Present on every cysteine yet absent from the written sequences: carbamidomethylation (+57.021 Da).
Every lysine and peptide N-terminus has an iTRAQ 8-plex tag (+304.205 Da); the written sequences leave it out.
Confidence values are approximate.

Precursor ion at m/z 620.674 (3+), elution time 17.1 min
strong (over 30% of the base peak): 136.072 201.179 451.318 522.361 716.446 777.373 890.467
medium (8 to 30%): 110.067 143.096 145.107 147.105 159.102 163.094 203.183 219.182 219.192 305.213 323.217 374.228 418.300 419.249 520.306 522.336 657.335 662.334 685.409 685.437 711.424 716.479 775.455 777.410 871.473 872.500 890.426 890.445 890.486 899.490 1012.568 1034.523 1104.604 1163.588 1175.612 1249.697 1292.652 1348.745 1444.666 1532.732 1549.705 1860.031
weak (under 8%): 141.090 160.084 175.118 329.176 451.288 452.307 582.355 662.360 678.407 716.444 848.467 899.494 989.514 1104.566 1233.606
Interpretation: NGGEDLVDAYAK - high, 99%
Modifications: only the fixed ones; Monoisotopic mass: 1858.9886 Da; Explained intensity: 32%; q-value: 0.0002; Source protein: Serine protease EDA2 (Ahy_A09g041871, A0A445BE09); Position in protein: 293-304; Taxon: Arachis hypogaea
Interpreted peaks: 777.373: b5 | 451.318: y1 | 522.361: y2 | 890.445: b6 | 685.409: y3 | 305.213: cleaved tag | 419.249: b1 | 871.473: y5 | 662.334: b4 | 989.514: b7 | 1104.566: b8

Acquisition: The sample comes from Arachis hypogaea. Sample details: run type: fraction series; material: shell; extract: high-pH reversed-phase peptide fraction; itraq channels: mixed treatment conditions. The protease here was trypsin. Recorded on TripleTOF 5600.